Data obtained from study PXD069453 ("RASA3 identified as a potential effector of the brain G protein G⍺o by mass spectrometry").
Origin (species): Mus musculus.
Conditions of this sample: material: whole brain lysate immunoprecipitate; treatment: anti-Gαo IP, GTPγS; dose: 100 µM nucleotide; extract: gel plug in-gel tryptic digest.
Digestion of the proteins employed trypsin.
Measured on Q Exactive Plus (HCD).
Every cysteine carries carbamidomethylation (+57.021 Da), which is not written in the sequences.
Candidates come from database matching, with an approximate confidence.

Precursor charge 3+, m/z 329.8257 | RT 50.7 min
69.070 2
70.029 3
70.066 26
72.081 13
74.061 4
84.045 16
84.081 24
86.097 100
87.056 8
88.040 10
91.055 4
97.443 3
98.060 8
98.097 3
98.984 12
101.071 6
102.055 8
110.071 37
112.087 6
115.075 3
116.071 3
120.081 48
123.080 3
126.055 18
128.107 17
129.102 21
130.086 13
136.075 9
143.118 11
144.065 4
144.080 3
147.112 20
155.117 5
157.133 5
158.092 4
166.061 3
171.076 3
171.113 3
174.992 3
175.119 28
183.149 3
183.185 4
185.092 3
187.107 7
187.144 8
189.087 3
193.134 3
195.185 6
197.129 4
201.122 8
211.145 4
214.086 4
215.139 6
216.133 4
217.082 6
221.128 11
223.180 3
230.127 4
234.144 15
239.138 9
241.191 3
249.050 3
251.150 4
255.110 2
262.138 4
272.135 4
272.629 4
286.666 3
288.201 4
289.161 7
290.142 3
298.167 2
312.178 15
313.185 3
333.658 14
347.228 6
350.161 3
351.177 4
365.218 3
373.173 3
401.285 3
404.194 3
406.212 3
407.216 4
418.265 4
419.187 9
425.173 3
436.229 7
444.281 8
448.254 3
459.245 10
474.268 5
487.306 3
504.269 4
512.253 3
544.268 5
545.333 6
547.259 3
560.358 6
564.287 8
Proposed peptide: NEGDLFHR (confidence 85%)
PTMs: none
Chemical formula: C42H62N14O14
Precursor error: -1.7 ppm
Intensity explained: 36%
Bonds covered: 4 of 7
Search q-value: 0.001
Source protein: Dedicator of cytokinesis protein 4 (Dock4, P59764)
Position in protein: 107-114
Observed mass: 986.455 Da
Order not fixed by the main ion series: N1-D4
Ion assignments:
175.119,y1
312.178,y2
459.245,y3
230.127,y3^2
286.666,y4^2
158.092,y1-NH3
87.056,a1
84.045,imm(E-H2O)
86.097,imm(L/I)
88.040,imm(D)
102.055,imm(E)
110.071,imm(H)
112.087,imm(R-NH3)
120.081,imm(F)